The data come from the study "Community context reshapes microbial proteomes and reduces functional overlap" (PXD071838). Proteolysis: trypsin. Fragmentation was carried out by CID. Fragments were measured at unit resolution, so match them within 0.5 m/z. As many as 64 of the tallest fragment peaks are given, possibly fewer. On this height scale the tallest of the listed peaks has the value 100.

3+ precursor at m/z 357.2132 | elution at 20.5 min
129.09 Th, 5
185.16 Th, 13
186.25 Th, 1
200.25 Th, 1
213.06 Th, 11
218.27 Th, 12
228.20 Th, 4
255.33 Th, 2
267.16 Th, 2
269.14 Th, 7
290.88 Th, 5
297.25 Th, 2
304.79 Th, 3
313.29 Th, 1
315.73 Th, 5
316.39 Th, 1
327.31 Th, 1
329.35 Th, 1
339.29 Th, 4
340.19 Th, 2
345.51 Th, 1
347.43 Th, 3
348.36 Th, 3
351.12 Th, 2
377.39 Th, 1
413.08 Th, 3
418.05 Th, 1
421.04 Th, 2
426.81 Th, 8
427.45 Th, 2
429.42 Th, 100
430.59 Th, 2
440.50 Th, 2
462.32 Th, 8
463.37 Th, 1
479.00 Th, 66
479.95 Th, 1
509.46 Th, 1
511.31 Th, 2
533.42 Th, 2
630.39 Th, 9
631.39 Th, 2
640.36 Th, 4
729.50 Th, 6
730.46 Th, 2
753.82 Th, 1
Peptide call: IVKVPADEAK
ID confidence: firm, 99%
Mods: none | Formula: C48H84N12O15 | Calculated monoisotopic mass: 1068.6179 Da | Precursor mass error: -0.1 ppm | Explained intensity: 76% | Protein: ABC-type glycerol-3-phosphate transport system, substrate-binding protein (SAMN02745229_00490, A0A1M5T5D0) | Residues: 328-337
Assigned peaks: 185.16 is a2, 218.27 is y2, 304.79 is b6(2+), 315.73 is y6(2+), 347.43 is y3, 426.81 is b8(2+), 429.42 is y8(2+), 462.32 is y4, 463.37 is y4+i, 479.00 is y9(2+), 533.42 is y5, 630.39 is y6, 631.39 is y6+i, 729.50 is y7, 730.46 is y7+i